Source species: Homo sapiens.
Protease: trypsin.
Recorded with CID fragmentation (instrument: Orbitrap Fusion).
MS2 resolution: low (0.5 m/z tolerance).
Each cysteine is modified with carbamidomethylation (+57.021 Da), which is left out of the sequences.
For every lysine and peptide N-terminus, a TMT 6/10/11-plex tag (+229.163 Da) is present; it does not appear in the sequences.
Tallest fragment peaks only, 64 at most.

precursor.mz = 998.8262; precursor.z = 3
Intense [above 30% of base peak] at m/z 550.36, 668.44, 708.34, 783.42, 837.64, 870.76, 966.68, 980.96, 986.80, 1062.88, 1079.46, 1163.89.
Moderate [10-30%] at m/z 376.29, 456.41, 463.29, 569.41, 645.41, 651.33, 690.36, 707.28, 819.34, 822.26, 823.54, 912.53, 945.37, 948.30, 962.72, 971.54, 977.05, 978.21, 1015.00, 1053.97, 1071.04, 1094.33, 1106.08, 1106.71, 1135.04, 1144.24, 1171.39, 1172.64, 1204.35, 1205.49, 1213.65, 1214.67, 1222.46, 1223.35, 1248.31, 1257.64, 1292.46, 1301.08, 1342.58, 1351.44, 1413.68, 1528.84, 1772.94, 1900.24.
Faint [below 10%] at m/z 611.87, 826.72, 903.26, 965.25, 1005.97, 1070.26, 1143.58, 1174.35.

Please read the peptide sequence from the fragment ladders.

Precursor m/z = 998.8262, charge = 3+, neutral mass = 2993.457 Da.

y series, reading in from the C-terminus, initial value water plus a proton (19.018):
y1 376.29: +357.27 = K(+229.16)
y2 463.29: +87.00 = S
y3 550.36: +87.07 = S
y4 651.33: +100.97 = T
y5 708.34: +57.01 = G
y6 837.64: +129.30 = E
y7 966.68: +129.04 = E
y8 1094.33: +127.65 = Q
y9 1222.46: +128.13 = Q
y10 1351.44: +128.98 = E
MH+ exceeds the last y ion by 1643.02, corresponding to an unassigned stretch

b fragments, read from the N-terminus, starting with one proton (1.007):
b2 456.41: +455.40 = perhaps E + P, or L/I + L/I, after taking off the terminal +229.16 (order unknown)
b3 569.41: +113.00 = L/I
b4 668.44: +99.03 = V
b5 783.42: +114.98 = D
b6 870.76: +87.34 = S
b? 1342.58: +471.82 = perhaps D + K(+229.16) (order unknown)
b? 1413.68: +71.10 = A
b? 1528.84: +115.16 = D
b? 1772.94: +244.10 = perhaps D + E, or F + P, or L/I + M, or M(+15.99) + P (order unknown)

From b 1528.84, y 1351.44 and the neutral mass: 115.19 = D

These singly charged ions give only part of the sequence: [gap 455.40]LVDS[gap 471.82]ADDEQQEEGTSSK. Each L may be isoleucine.

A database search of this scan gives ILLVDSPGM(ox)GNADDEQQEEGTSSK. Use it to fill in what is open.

455.40: (tmt)-IL, 455.331 by calculation
471.82: PGM(ox)GN, 472.174 by calculation
Peptide mass: 2993.454 Da (calculated).

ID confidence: high
Peaks accounted for:
  376.29 y_1
  456.41 b_2
  463.29 y_2
  550.36 y_3
  569.41 b_3
  611.87 y_9^2+
  651.33 y_4
  668.44 b_4
  690.36 y_5-18
  707.28 b_12^2+
  708.34 y_5
  783.42 b_5
  819.34 y_6-18
  822.26 b_14^2+
  826.72 y_13^2+
  837.64 y_6
  870.76 b_6
  912.53 y_15^2+
  966.68 y_7
  977.05 y_16-18^2+
  1053.97 y_18-18^2+
  1062.88 y_18^2+
  1079.46 b_18^2+
  1094.33 y_8
  1106.71 y_19^2+
  1135.04 b_19-18^2+
  1144.24 b_19^2+
  1163.89 y_20^2+
  1172.64 b_20^2+
  1213.65 y_21^2+
  1222.46 y_9
  1223.35 y_9 isotope
  1257.64 b_22-18^2+
  1301.08 b_23-18^2+
  1342.58 b_11
  1351.44 y_10
  1413.68 b_12
  1528.84 b_13
  1772.94 b_15